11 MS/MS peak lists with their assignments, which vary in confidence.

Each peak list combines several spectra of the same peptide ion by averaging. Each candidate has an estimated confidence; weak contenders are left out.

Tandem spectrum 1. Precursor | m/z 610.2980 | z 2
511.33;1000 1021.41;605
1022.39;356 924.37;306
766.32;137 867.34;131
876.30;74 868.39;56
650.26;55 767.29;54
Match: PTPGTVQC(+57.02)FGR (confidence 90%)
Mods: carbamidomethylation on C8
Annotated peaks: 511.33: y9²⁺ | 1021.41: y9 | 1022.39: y9 iso1 | 924.37: y8 | 766.32: y6 | 867.34: y7 | 868.39: y7 iso1 | 650.26: y5-NH3 | 767.29: y6 iso1

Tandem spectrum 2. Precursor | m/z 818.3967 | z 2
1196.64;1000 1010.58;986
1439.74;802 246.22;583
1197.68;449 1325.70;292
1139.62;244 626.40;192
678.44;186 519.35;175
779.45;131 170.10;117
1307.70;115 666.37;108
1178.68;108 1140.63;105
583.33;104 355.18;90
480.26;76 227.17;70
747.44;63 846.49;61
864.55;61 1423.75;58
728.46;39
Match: PVNEGEGLYTGTGDVK (confidence 90%)
Mods: none
Annotated peaks: 1196.64: y12 | 1010.58: y10 | 1439.74: y14 | 246.22: y2 | 1197.68: y12 iso1 | 1325.70: y13 | 1139.62: y11 | 626.40: b6 | 519.35: y5 | 779.45: b8-NH3 | 1307.70: y13-H2O | 666.37: b7-NH3 | 1178.68: y12-H2O | 1140.63: y11 iso1 | 480.26: b5-NH3

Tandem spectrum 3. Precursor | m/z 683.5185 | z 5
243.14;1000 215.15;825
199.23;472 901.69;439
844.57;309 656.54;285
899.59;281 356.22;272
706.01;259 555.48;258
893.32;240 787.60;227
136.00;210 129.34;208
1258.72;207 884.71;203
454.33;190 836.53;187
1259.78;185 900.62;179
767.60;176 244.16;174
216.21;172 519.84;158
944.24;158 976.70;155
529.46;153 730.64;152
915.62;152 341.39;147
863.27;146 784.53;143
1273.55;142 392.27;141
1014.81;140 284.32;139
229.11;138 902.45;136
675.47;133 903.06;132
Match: LELIN(+0.98)GGMC(+57.02)MHDEAAVHYIDMIDQTTLGHK (confidence 90%)
Mods: deamidation on N5 and carbamidomethylation on C9
Annotated peaks: 243.14: b2 | 215.15: a2 | 656.54: y6 | 899.59: y8 | 356.22: b3 | 555.48: y5 | 136.00: immonium Y | 129.34: y1-H2O | 1258.72: y11 | 454.33: y4 | 836.53: y14²⁺ | 1259.78: y11 iso1 | 900.62: y8 iso1 | 767.60: y7-NH3 | 944.24: y25³⁺ | 341.39: y3 | 784.53: y7 | 284.32: y2

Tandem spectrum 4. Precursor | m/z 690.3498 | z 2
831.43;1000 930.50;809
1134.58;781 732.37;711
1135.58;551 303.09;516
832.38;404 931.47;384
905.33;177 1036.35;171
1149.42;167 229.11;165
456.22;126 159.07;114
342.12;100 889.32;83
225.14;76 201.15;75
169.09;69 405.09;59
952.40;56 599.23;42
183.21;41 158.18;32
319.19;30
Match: NMGFVVC(+57.02)VANIR (confidence 90%)
Mods: carbamidomethylation on C7
Annotated peaks: 831.43: y7 | 930.50: y8 | 1134.58: y10 | 732.37: y6 | 1135.58: y10 iso1 | 303.09: b3 | 832.38: y7 iso1 | 931.47: y8 iso1 | 229.11: b2-NH3 | 456.22: y4-NH3 | 889.32: b8-H2O | 158.18: y1-NH3

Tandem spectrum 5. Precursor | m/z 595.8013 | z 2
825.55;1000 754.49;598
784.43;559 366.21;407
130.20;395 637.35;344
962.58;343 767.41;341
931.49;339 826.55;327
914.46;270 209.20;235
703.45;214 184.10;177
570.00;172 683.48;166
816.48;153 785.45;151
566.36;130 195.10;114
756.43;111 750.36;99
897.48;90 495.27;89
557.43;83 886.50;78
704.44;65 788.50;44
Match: NNHAAEFFLK (confidence 99%)
Mods: none
Annotated peaks: 825.55: y7 | 754.49: y6 | 784.43: b7 | 366.21: b3 | 130.20: y1-NH3 | 637.35: b6 | 962.58: y8 | 767.41: b7-NH3 | 931.49: b8 | 826.55: y7 iso1 | 914.46: b8-NH3 | 683.48: y5 | 785.45: b7 iso1 | 756.43: a7

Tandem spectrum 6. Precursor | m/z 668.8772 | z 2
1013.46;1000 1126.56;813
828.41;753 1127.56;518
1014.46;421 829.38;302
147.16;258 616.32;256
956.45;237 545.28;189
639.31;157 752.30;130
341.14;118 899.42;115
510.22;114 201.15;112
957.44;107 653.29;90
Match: PLLGGAPDAAVVEK (confidence 99%)
Mods: none
Protein match: Glutathione S-transferase 3 (GST3, P04907)
Annotated peaks: 1013.46: y11 | 1126.56: y12 | 828.41: y8 | 1127.56: y12 iso1 | 1014.46: y11 iso1 | 829.38: y8 iso1 | 147.16: y1 | 616.32: y6 | 956.45: y10 | 545.28: y5 | 899.42: y9 | 957.44: y10 iso1

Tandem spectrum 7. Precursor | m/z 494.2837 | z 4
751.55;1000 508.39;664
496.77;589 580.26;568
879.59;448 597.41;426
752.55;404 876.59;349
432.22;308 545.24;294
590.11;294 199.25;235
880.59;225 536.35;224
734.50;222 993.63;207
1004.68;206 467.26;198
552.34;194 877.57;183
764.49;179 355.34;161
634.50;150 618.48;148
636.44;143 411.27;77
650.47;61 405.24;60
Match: LNNNGTLAALLQHELKPK (confidence 60%) / something unlisted (confidence 40%)
Annotated peaks: 751.55: y6 | 496.77: y8²⁺ | 879.59: y7 | 597.41: y5-NH3 or b6-NH3 | 752.55: y6 iso1 | 545.24: y15³⁺ | 880.59: y7 iso1 | 734.50: y6-NH3 | 467.26: y4-H2O | 355.34: y3-NH3 or b7-H2O²⁺

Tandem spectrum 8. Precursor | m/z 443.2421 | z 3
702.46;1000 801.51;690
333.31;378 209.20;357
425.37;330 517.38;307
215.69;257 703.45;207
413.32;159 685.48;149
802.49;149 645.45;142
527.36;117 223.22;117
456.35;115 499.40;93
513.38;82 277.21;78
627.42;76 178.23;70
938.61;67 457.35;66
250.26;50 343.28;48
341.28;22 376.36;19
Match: LYLHVGGASPSAR (confidence 99%)
Mods: none
Annotated peaks: 702.46: y8 | 801.51: y9 | 333.31: y3 | 517.38: y5 | 215.69: y4²⁺ | 703.45: y8 iso1 | 413.32: y4-NH3 | 685.48: y8-NH3 | 802.49: y9 iso1 | 645.45: y7 | 527.36: b4 | 499.40: y5-H2O or a4 | 277.21: b2 | 627.42: y7-H2O | 938.61: y10 | 250.26: y5-H2O²⁺

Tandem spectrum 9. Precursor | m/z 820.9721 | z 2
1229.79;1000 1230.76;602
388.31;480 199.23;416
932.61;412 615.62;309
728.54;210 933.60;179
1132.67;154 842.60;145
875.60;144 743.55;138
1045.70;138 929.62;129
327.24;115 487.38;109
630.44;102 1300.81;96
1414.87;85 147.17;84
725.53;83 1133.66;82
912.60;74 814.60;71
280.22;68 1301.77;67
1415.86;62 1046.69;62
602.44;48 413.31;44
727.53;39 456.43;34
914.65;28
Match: LLNAPSLGFGALVSPGK (confidence 99%)
Mods: none
Annotated peaks: 1229.79: y13 | 1230.76: y13 iso1 | 388.31: y4 | 199.23: a2 | 932.61: y10 | 615.62: y13²⁺ | 728.54: y8 | 933.60: y10 iso1 | 1132.67: y12 | 875.60: y9 | 1045.70: y11 | 487.38: y5 | 1300.81: y14 | 1414.87: y15 | 147.17: y1 | 1133.66: y12 iso1 | 1301.77: y14 iso1 | 1415.86: y15 iso1 | 1046.69: y11 iso1 | 914.65: y10-H2O

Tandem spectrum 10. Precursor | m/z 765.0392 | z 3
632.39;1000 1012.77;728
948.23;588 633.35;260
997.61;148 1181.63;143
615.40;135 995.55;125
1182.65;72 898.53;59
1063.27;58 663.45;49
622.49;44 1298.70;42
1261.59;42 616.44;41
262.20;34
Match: LGVETNNIRDWYSIPAEC(+57.02)R (confidence 90%)
Mods: carbamidomethylation on C18
Annotated peaks: 632.39: y5 | 1012.77: y16²⁺ | 948.23: y15²⁺ | 633.35: y5 iso1 | 997.61: b9 | 1181.63: y9 | 615.40: y5-NH3 | 995.55: y8 | 1182.65: y9 iso1 | 1298.70: b11 | 616.44: y5-NH3 iso1

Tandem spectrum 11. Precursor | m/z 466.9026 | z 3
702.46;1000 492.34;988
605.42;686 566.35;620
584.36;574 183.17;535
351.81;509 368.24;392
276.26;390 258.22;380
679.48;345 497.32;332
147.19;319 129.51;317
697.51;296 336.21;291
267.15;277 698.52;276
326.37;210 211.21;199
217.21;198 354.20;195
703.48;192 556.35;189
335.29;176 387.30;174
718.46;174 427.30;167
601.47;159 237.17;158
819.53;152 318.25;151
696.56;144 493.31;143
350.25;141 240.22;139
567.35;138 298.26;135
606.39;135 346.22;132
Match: MVHESIPLSEEK (confidence 99%)
Mods: none
Annotated peaks: 702.46: y6 | 492.34: y4 | 605.42: y5 | 566.35: b5-H2O | 584.36: b5 | 351.81: y6²⁺ | 368.24: b3 | 276.26: y2 | 497.32: b4 | 147.19: y1 | 697.51: b6 | 703.48: y6 iso1 | 556.35: a5 | 387.30: y3-H2O | 493.31: y4 iso1 | 350.25: b3-H2O | 567.35: b5-H2O iso1 | 606.39: y5 iso1

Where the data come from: The sample was sourced from Zea mays. Acquired with HCD fragmentation. Fragment m/z values are accurate only to about 0.5.